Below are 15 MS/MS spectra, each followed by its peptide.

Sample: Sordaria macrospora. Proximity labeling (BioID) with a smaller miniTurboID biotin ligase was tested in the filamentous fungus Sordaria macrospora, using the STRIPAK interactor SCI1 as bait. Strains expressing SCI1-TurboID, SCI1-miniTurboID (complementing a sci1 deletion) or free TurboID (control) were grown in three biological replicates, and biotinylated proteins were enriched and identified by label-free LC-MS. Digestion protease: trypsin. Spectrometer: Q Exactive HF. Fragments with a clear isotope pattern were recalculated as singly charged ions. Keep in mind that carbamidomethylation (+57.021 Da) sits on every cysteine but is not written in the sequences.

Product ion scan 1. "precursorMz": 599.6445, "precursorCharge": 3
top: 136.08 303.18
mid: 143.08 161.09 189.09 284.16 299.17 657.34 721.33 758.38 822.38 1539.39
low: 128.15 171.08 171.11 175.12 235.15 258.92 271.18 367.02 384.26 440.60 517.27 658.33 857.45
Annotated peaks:
y1 +R 175.12
y2 +Q 303.18
y4 +VD 517.27
y6 +GM[Oxidation] 721.33
y7 +T 822.38
b2 +ST 189.09
y6-CH4SO 657.34
y7-CH4SO 758.38
y8-CH4SO 857.45
b2-H2O 171.08
b3-H2O 284.16
a2 161.09
internal LG 171.11
internal LGGA 299.17
immonium Y 136.08
Possible sequences:
1. STLGGAILYVTGM[Oxidation]VDQR, 0.90
Calculated mass: 1795.9138 Da; Error: -1.2 ppm; Cleavages seen: 6 of 16

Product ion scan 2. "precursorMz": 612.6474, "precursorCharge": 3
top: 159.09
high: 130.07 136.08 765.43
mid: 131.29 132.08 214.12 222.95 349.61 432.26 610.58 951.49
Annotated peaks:
y4 432.26
y7 +GYL 765.43
y8 +W 951.49
b2 +VN 214.12
immonium Y 136.08
immonium W 159.09
Possible sequences:
1. VNVDTDLQWGYLTGVR, 0.90
Calculated mass: 1834.9214 Da; Error: -0.5 ppm; Cleavages seen: 4 of 15

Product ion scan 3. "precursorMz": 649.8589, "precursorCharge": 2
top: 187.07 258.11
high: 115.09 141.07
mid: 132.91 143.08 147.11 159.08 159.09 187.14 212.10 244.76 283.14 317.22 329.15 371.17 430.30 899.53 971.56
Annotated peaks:
y1 +K 147.11
y3 +GI 317.22
y4 +I 430.30
y8 899.53
b2 +AD 187.07
b3 +A 258.11
b4 +A 329.15
a2 159.08
internal AA-CO 115.09
internal AA 143.08
internal SPW 371.17
immonium W 159.09
Possible sequences:
1. ADAAASPWVIGIK, 0.99
Calculated mass: 1297.7030 Da; Error: +0.2 ppm; Cleavages seen: 7 of 12

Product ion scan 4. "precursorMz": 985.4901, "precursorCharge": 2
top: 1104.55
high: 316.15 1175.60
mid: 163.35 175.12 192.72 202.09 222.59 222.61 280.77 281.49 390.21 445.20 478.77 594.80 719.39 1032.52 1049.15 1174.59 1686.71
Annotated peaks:
y1 +R 175.12
y3 +NT 390.21
y8 1032.52
y10 +AA 1174.59
b3 +ISD 316.15
Possible sequences:
1. ISDLETHAAWQTNINTR, 0.90
Calculated mass: 1968.9654 Da; Error: +0.1 ppm; Cleavages seen: 5 of 16

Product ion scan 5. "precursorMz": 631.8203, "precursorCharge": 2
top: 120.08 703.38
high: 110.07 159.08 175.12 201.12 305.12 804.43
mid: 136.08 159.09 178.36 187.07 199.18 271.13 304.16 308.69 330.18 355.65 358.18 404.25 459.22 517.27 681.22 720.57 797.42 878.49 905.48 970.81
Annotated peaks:
y1 +R 175.12
y2 +E 304.16
y4 +NV 517.27
y6 +SV 703.38
y7 +T 804.43
y8 +T 905.48
b3 +[Gln->pyro-Glu]-QFV 358.18
b4 +T 459.22
a3 330.18
internal VT 201.12
immonium F 120.08
Possible sequences:
1. [Gln->pyro-Glu]-QFVTTSVNVER, 0.99
Calculated mass: 1261.6303 Da; Error: -3.3 ppm; Cleavages seen: 6 of 10

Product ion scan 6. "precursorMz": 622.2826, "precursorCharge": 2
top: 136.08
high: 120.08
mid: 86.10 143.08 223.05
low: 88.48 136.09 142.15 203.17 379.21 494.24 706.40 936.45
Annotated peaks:
y3 +GFR 379.21
y4 +D 494.24
y6 +LV 706.40
y8 +DD 936.45
immonium L/I 86.10
immonium F 120.08
immonium Y 136.08
Possible sequences:
1. SGYDDLVDGFR, 0.90
Calculated mass: 1242.5517 Da; Error: -0.8 ppm; Cleavages seen: 4 of 10

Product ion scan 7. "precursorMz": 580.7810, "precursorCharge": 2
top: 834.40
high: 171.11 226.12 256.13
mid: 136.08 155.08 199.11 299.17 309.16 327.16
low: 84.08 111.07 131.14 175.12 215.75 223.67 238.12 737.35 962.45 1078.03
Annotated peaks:
y1 +R 175.12
y7 737.35
y8 +P 834.40
y10 +GA 962.45
b2 +TP 199.11
b3 +G 256.13
b4 +A 327.16
b3-H2O 238.12
b4-H2O 309.16
a2 171.11
a4 299.17
internal PG 155.08
internal PGA 226.12
Possible sequences:
1. TPGAPGESTTSR, 0.90
Calculated mass: 1159.5469 Da; Error: +0.4 ppm; Cleavages seen: 5 of 11

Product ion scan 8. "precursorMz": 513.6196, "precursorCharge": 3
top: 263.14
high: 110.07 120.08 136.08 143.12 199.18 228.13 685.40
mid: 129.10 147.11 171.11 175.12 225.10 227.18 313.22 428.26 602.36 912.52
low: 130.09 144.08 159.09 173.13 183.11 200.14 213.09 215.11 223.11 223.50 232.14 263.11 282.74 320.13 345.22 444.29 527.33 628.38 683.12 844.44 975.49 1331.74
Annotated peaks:
y1 +R 175.12
y2 +G 232.14
y3 +I 345.22
y4 +V 444.29
y6 +GT 602.36
y9 +NQM 975.49
b2 +LL 227.18
y2-NH3 215.11
y5-H2O 527.33
y8-NH3 844.44
a2 199.18
immonium H 110.07
Possible sequences:
1. LLISHNQMGTVIGR, 0.99
Calculated mass: 1537.8399 Da; Error: -1.9 ppm; Cleavages seen: 7 of 13

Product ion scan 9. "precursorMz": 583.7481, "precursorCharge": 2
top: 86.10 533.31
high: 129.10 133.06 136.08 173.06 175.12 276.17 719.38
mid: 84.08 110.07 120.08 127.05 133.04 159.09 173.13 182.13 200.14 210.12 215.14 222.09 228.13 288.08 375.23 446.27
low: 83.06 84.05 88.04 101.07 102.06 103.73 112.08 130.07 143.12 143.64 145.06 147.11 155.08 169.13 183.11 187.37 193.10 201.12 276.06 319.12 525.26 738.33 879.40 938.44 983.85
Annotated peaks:
y1 +R 175.12
y2 +T 276.17
y3 +V 375.23
y4 +A 446.27
y5 +S 533.31
y6 +W 719.38
b2 +GD 173.06
b3 +D 288.08
a2 145.06
immonium D 88.04
immonium C(cam) 133.04
immonium W 159.09
Possible sequences:
1. GDDCWSAVTR, 0.99
Calculated mass: 1165.4822 Da; Error: -0.5 ppm; Cleavages seen: 8 of 9

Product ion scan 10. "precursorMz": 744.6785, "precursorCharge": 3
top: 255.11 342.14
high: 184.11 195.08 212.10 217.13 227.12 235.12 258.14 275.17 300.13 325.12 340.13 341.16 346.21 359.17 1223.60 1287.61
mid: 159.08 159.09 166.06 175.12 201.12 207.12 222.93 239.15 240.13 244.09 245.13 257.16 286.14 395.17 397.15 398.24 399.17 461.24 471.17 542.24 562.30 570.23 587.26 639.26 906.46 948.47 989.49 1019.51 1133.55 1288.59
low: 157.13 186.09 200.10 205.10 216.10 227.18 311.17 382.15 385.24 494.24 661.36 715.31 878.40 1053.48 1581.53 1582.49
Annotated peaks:
y2 +QK 275.17
y3 +A 346.21
y4 +D 461.24
y6 +SL 661.36
y9 +SGT 906.46
y10 +M[Oxidation] 1053.48
y12 +PH 1287.61
b2 +NP 212.10
b3 +F 359.17
b8 715.31
y2-H2O 257.16
y2-NH3 258.14
y10-CH4SO 989.49
y11-NH3++ 587.26
y12-CH4SO 1223.60
b2-NH3 195.08
b3-H2O 341.16
b3-NH3 342.14
b4-NH3 399.17
a2 184.11
internal GGNA 300.13
Possible sequences:
1. NPFGGGNAMVPHM[Oxidation]SGTSLDAQK, 0.90
Calculated mass: 2231.0099 Da; Error: +1.7 ppm; Cleavages seen: 10 of 21

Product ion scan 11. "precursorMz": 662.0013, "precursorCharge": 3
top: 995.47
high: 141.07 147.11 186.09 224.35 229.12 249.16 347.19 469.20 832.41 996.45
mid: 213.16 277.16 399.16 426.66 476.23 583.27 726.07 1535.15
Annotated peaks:
y1 +K 147.11
y3 +AE 347.19
y4 +E 476.23
y7 +ENL 832.41
y8 +Y 995.47
b2 +AN 186.09
b5-H2O 469.20
b6-NH3 583.27
internal LY-CO 249.16
internal LY 277.16
Possible sequences:
1. ANETALYLLYENLEAEK, 0.90
Calculated mass: 1982.9837 Da; Error: -0.8 ppm; Cleavages seen: 6 of 16

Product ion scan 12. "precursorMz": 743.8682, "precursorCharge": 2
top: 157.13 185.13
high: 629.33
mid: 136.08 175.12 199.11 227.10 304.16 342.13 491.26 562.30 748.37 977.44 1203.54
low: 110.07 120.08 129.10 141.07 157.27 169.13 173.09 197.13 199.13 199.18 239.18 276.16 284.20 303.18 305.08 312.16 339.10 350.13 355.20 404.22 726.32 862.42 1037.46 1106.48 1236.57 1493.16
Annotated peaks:
y1 +R 175.12
y3 +AG 303.18
y4 +T 404.22
y5 +S 491.26
y6 +A 562.30
y7 +W 748.37
y8 +N 862.42
y9 +D 977.44
y10 +E 1106.48
y11 +P 1203.54
b2 +AI 185.13
b3 +V 284.20
a2 157.13
internal VP-CO 169.13
internal TA 173.09
internal VP 197.13
internal PE-CO 199.11
internal PE 227.10
internal PED 342.13
Possible sequences:
1. AIVPEDNWASTAGR, 0.99
Calculated mass: 1485.7212 Da; Error: +0.4 ppm; Cleavages seen: 11 of 13

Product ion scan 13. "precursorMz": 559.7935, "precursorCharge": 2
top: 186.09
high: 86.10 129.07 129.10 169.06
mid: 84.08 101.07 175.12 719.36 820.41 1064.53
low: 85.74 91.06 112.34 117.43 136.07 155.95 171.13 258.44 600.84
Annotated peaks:
y1 +R 175.12
y6 719.36
y7 +T 820.41
b2 +GQ 186.09
b2-NH3 169.06
immonium L/I 86.10
immonium Q 101.07
Possible sequences:
1. GQLTESVTQR, 0.90
Calculated mass: 1117.5728 Da; Error: -0.3 ppm; Cleavages seen: 4 of 9

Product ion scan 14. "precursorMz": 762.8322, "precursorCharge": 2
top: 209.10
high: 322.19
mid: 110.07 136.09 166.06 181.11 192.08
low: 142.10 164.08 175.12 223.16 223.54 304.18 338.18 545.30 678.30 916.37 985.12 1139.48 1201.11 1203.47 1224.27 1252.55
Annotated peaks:
y1 +R 175.12
y2 +Y 338.18
y7 916.37
y10 +ASE 1203.47
b2 +AH 209.10
b3 +I 322.19
y10-CH4SO 1139.48
b3-H2O 304.18
a2 181.11
immonium H 110.07
Possible sequences:
1. AHIASEACM[Oxidation]AEYR, 0.90
Calculated mass: 1523.6497 Da; Error: +0.1 ppm; Cleavages seen: 5 of 12

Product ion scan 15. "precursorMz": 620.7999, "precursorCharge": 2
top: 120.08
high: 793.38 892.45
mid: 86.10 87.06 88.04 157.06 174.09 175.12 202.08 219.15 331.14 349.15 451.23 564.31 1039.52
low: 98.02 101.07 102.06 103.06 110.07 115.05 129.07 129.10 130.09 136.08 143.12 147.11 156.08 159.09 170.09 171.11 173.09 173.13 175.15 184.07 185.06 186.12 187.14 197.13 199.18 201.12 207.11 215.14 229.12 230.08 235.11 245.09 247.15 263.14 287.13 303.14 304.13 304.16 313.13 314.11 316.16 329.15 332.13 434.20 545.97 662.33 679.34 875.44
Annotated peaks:
y1 +R 175.12
y7 892.45
y8 +F 1039.52
b2 +SN 202.08
b3 +F 349.15
b2-H2O 184.07
b2-NH3 185.06
b3-H2O 331.14
b3-NH3 332.13
a2 174.09
immonium L/I 86.10
immonium N 87.06
immonium F 120.08
Possible sequences:
1. SNFIKCCVGR, 0.85
Calculated mass: 1239.5852 Da; Error: -0.0 ppm; Cleavages seen: 3 of 9